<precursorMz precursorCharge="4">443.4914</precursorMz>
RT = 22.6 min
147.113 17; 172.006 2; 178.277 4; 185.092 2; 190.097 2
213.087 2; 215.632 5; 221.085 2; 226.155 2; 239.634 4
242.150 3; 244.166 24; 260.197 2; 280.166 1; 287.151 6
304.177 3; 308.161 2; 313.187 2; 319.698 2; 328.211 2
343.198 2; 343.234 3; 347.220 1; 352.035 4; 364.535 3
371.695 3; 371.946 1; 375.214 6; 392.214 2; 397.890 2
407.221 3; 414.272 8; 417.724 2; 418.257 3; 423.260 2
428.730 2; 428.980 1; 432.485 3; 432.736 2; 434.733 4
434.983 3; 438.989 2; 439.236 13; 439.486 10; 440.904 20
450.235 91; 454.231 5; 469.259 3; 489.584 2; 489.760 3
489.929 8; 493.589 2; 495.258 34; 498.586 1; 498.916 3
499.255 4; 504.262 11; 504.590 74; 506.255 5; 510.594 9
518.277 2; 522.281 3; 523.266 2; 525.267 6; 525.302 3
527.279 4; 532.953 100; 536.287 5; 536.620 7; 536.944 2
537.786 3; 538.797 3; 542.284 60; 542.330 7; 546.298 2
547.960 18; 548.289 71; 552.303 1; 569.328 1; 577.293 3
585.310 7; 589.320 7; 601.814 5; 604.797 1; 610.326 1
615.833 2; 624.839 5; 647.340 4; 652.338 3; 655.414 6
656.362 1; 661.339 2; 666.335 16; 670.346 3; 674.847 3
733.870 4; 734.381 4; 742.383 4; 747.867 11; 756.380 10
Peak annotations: 147.113 = y1 | 260.197 = y2 | 287.151 = b2-NH3 | 304.177 = b2 | 347.220 = a3 | 364.535 = b9 3+ | 375.214 = b3 | 407.221 = b10 3+ | 417.724 = b7 2+ | 423.260 = y3 | 438.989 = prec-H2O 4+ | 439.236 = prec-NH3 4+ | 439.486 = prec-NH3 4+ isotope | 450.235 = b11 3+ | 469.259 = y7 2+ | 489.929 = y12 3+ | 504.590 = b12 3+ | 506.255 = b4 | 537.786 = b9-NH3 2+ | 538.797 = y8-NH3 2+ | 542.284 = b13 3+ | 546.298 = b9 2+ | 552.303 = y4 | 577.293 = b5 | 589.320 = y9-NH3 2+ | 601.814 = b10-NH3 2+ | 610.326 = b10 2+ | 624.839 = y10-NH3 2+ | 666.335 = b11-NH3 2+ | 674.847 = b11 2+ | 747.867 = b12-NH3 2+ | 756.380 = b12 2+
Suggested sequence: FRAMATRTRQEYLK
How sure: almost certain
Also possible: none
PTMs: none | Chemical formula: C77H127N25O21S | Intensity explained: 45% | Cleavages seen: 10 of 13 | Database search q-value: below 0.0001 | Order taken from the database: F1-R2, T6-R7, T8-R9

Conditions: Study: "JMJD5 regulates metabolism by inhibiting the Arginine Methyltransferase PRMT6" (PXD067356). The study covers Homo sapiens and Mus musculus. PAC digest on HILIC beads (KingFisher) with trypsin; nanoLC on 25 cm Aurora C18 column, 70 min gradient; Orbitrap Fusion Lumos, DIA mode (45 windows). Sample details: genotype: JMJD5 wild type. Protease used: trypsin. The instrument in this experiment was Orbitrap Fusion Lumos; ions were fragmented by HCD.